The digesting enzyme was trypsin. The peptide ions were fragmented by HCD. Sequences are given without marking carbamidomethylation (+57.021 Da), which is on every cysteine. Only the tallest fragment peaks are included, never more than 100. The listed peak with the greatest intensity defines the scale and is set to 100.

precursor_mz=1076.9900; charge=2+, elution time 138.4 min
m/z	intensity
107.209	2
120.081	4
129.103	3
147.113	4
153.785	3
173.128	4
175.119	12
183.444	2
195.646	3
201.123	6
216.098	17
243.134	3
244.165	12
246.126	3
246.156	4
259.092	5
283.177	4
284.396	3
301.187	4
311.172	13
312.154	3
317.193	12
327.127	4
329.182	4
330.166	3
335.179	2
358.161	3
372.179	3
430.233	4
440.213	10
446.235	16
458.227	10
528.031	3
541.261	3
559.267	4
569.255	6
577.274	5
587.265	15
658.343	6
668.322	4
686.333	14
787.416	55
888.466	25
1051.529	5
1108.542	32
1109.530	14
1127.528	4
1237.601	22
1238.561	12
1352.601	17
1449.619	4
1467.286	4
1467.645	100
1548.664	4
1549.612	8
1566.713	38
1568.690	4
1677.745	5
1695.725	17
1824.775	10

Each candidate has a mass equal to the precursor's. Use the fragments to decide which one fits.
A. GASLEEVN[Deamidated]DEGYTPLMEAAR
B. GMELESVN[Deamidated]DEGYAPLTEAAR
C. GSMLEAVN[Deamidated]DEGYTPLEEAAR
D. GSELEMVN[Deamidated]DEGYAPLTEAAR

Choice A (GASLEEVN[Deamidated]DEGYTPLMEAAR). b and y ion matches: 20 for A, 4 for B, 4 for C and 4 for D.

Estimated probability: 99%
Peak assignments:
- 175.119: y1
- 246.156: y2
- 317.193: y3
- 446.235: y4
- 577.274: y5
- 787.416: y7
- 888.466: y8
- 1051.529: y9
- 1108.542: y10
- 1237.601: y11
- 1352.601: y12
- 1467.645: y13
- 1566.713: y14
- 1695.725: y15
- 1824.775: y16
- 216.098: b3
- 329.182: b4
- 458.227: b5
- 587.265: b6
- 686.333: b7
- 559.267: y5-H2O
- 1449.619: y13-H2O
- 1677.745: y15-H2O
- 311.172: b4-H2O
- 440.213: b5-H2O
- 569.255: b6-H2O
- 668.322: b7-H2O
- 301.187: a4
- 430.233: a5
- 658.343: a7
- 173.128: internal SL-CO
- 201.123: internal SL
- 243.134: internal LE
- 259.092: internal EE
- 312.154: internal SLE-H2O
- 330.166: internal SLE
- 358.161: internal EEV
- 372.179: internal LEE